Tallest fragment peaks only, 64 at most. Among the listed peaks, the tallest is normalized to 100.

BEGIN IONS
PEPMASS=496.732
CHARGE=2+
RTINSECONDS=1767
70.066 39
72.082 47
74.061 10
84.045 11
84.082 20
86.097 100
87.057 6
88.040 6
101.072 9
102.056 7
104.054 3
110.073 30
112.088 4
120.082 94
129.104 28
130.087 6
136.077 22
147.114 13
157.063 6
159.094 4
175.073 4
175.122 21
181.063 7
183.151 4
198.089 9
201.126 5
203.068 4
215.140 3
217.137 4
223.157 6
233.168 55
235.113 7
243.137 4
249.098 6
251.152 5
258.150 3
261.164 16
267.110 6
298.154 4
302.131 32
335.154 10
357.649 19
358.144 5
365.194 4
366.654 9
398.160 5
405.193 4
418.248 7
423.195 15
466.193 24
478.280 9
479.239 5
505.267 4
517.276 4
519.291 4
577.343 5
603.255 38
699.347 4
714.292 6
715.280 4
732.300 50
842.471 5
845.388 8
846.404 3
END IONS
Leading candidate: FLEHMC[+57.0215]R
Confidence: confident
Competing matches: none found
Modifications: carbamidomethylation on C6; Calculated mass: 991.4368 Da; Explained intensity: 62%; Bond coverage: 6 of 6; Source protein: Pyruvate kinase PKM (PKM, P14618); Precursor neutral mass: 991.449 Da; Specificity: one end was not made by the enzyme; Order taken from the database: none
Annotation:
- immonium L/I, 86.097
- immonium F, 120.082
- a2, 233.168
- y5, 732.300
- y4, 603.255
- y4++, 302.131
- immonium H, 110.073
- y3, 466.193
- y1, 175.122
- y5-H2O++, 357.649
- b2, 261.164
- y6++, 423.195
- immonium E-H2O, 84.045
- y2, 335.154
- y5++, 366.654
- y6, 845.388
- immonium E, 102.056
- y5-H2O, 714.292
- int. EH, 267.110
- y5-NH3++, 358.144
- int. LE, 243.137
- y5-NH3, 715.280
- immonium R-NH3, 112.088
- int. LE-CO, 215.140
- immonium M, 104.054

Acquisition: This sample is of Homo sapiens origin. Conditions of this sample: strain: HK-2; material: cells; treatment: sodium oxalate. Proteins were subjected to digestion with trypsin. MS2 spectra: HCD, acquired on Q Exactive.